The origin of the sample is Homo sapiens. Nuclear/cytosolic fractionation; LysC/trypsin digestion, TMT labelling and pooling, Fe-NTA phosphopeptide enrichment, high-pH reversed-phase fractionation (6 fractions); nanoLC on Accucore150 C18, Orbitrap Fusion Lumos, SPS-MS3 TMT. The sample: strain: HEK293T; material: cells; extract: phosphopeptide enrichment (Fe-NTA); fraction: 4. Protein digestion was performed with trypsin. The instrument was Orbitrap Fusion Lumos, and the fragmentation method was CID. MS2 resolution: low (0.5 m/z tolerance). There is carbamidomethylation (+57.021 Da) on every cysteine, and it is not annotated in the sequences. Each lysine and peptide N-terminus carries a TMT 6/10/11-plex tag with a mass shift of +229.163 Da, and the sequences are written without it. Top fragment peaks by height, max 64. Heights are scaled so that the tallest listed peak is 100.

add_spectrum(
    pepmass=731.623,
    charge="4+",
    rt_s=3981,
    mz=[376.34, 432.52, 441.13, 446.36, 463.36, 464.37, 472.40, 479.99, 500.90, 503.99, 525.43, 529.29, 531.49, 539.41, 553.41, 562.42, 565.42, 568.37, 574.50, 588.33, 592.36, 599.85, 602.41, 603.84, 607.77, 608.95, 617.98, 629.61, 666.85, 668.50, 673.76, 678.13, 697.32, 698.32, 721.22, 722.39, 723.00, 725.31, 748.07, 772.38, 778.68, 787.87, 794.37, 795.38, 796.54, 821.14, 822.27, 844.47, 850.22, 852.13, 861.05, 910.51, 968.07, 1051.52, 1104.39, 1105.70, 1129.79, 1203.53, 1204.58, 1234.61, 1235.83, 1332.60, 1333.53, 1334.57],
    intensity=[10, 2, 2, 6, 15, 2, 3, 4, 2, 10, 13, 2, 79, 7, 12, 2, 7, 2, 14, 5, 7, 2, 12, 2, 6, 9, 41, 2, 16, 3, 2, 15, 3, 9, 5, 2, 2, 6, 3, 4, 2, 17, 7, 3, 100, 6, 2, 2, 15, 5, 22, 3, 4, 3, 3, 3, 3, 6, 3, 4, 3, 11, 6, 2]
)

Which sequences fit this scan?
LEGPVS[+79.9663]PDVEPGKEETEESK
Assignment confidence: 0.99

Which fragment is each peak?
| m/z | ion |
|---|---|
| 376.34 | y1 |
| 463.36 | y2 |
| 464.37 | y2 isotope |
| 472.40 | b2 |
| 503.99 | b8-H3PO4^2 |
| 525.43 | y10-H2O^3 |
| 529.29 | b3 |
| 531.49 | y10^3 |
| 574.50 | y11^3 or y3-H2O |
| 592.36 | y3 |
| 602.41 | b9^2 |
| 617.98 | b10-H3PO4^2 |
| 666.85 | b10^2 or b11-H3PO4^2 |
| 678.13 | y14^3 |
| 725.31 | b5 |
| 787.87 | y10-NH3^2 or y10-H2O^2 |
| 794.37 | b6-H3PO4 |
| 795.38 | b6-H3PO4 isotope |
| 796.54 | y10^2 |
| 861.05 | y11^2 |
| 910.51 | y12^2 |
| 968.07 | y13^2 |
| 1104.39 | b8 |
| 1105.70 | b9-H3PO4 |
| 1203.53 | b9 |
| 1204.58 | b9 isotope |
| 1234.61 | b10-H3PO4 |
| 1332.60 | b10 |
| 1333.53 | b10 isotope |